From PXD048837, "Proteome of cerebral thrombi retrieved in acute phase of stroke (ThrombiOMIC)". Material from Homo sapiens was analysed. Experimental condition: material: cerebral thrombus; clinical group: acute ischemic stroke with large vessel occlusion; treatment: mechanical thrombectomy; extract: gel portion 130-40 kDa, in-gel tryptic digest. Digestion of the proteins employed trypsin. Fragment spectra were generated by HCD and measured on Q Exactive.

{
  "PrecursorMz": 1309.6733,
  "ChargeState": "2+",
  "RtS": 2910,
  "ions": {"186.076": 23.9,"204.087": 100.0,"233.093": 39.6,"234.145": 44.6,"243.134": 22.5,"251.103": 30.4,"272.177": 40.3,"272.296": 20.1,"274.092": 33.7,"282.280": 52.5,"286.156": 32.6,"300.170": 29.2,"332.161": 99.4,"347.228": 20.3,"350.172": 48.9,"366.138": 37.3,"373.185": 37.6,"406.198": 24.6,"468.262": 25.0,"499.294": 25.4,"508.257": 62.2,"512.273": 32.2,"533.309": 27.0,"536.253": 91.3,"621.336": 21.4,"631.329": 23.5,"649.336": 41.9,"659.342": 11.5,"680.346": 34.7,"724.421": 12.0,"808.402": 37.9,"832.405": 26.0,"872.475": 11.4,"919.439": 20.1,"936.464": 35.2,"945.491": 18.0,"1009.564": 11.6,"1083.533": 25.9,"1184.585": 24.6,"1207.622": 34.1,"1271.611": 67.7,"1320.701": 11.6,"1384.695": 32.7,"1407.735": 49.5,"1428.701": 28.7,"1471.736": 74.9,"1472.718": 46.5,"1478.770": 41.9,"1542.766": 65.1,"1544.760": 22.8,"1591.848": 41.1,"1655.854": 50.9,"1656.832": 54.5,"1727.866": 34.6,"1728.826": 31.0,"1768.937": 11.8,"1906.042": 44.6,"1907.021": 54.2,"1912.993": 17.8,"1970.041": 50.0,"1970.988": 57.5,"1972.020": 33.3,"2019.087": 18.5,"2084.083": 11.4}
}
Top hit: YSVWIGGSILASLSTFQQM(ox)WISK (confidence 0.99)
Modifications: oxidation on M19; Calculated monoisotopic mass: 2617.3250 Da; Error: +2.7 ppm; Explained intensity: 59%; Bond coverage: 19 of 22; Precursor neutral mass: 2617.332 Da; Order not shown by the fragments: Y1-S2, G7-S8, S22-K23
Marked peaks: b2-H2O+ 233.09; y2+ 234.15; b2+ 251.10; WI-CO internal 272.18; VW internal 286.16; WI internal 300.17; b3-H2O+ 332.16; y3+ 347.23; b3+ 350.17; a4+ 508.26; y4+ 533.31; b4+ 536.25; b5-H2O+ 631.33; b5+ 649.34; y5+ 680.35; y6+ 808.40; b8-H2O+ 832.41; y7-NH3+ 919.44; y7+ 936.46; b9-H2O+ 945.49; y8+ 1083.53; y9+ 1184.59; y10-CH4SO+ 1207.62; y10+ 1271.61; y11-CH4SO+ 1320.70; y11+ 1384.70; y12-CH4SO+ 1407.74; y12+ 1471.74; y13-CH4SO+ 1478.77; y13+ 1542.77; y14-CH4SO+ 1591.85; y14+ 1655.85; y15+ 1768.94; y17+ 1912.99; y19-CH4SO+ 2019.09